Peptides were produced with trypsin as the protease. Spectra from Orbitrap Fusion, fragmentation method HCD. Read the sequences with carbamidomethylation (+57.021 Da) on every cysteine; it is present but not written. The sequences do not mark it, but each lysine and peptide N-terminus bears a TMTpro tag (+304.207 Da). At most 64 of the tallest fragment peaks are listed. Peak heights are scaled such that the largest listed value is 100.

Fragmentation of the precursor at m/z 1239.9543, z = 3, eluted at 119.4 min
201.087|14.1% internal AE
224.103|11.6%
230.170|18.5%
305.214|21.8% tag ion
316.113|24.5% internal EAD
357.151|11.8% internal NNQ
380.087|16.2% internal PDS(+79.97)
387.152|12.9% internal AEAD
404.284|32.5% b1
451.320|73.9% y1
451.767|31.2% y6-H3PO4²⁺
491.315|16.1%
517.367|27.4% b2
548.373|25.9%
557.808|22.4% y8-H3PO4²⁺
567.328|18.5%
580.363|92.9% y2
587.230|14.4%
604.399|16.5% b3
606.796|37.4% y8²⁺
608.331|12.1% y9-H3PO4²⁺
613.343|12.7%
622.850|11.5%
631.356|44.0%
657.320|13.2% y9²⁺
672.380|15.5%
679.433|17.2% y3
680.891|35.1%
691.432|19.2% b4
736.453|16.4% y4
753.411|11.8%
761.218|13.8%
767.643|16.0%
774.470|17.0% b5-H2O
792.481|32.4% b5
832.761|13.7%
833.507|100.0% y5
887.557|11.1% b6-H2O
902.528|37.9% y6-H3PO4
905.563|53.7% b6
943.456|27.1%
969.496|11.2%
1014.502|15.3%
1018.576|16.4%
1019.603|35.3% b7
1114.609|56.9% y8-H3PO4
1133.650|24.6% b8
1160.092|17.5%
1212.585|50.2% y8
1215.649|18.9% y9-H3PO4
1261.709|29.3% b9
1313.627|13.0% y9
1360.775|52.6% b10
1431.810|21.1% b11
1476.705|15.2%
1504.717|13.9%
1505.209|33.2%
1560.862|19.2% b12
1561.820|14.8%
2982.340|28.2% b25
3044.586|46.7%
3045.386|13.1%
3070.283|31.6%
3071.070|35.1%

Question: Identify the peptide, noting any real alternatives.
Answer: VLSSTINNQVAEADEAAEEETPDS(+79.97)PGVEK (90%)

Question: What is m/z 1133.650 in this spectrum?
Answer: The m/z 1133.650 peak is b8, meaning the first 8 residues (VLSSTINN), charge 1+.

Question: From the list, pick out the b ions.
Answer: b1, b2, b3, b4, b5, b6, b7, b8, b9, b10, b11, b12 and b25.

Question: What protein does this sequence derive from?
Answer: Rho GTPase-activating protein 12 (Arhgap12, Q8C0D4), residues 561 to 589.